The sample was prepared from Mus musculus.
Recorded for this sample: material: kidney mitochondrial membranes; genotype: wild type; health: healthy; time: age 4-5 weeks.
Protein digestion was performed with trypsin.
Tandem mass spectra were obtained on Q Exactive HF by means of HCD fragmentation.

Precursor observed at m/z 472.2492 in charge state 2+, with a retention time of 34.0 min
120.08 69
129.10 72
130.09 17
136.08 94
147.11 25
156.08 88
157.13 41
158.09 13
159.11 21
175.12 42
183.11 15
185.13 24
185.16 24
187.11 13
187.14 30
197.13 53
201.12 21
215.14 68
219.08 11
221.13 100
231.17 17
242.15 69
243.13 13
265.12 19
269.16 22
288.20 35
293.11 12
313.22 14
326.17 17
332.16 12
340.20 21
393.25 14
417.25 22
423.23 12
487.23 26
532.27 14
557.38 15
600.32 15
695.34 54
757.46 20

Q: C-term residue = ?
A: H, histidine.

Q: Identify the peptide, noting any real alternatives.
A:
  ELTLM[+15.9949]ALH	0.99

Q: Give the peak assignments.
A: 156.08 = y1; 215.14 = a2; 243.13 = b2; 269.16 = y2; 326.17 = b3-H2O; 332.16 = internal-LM[+15.9949]A; 340.20 = y3; 423.23 = y4-CH4SO; 487.23 = y4; 600.32 = y5

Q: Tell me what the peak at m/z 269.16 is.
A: Ion: y2. m/z: 269.16. Corresponds to the last 2 residues (LH), charge 1+.

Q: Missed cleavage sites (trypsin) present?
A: No missed sites.

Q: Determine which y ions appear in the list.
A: y1, y2, y3, y4 and y5.

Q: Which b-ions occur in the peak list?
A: b2.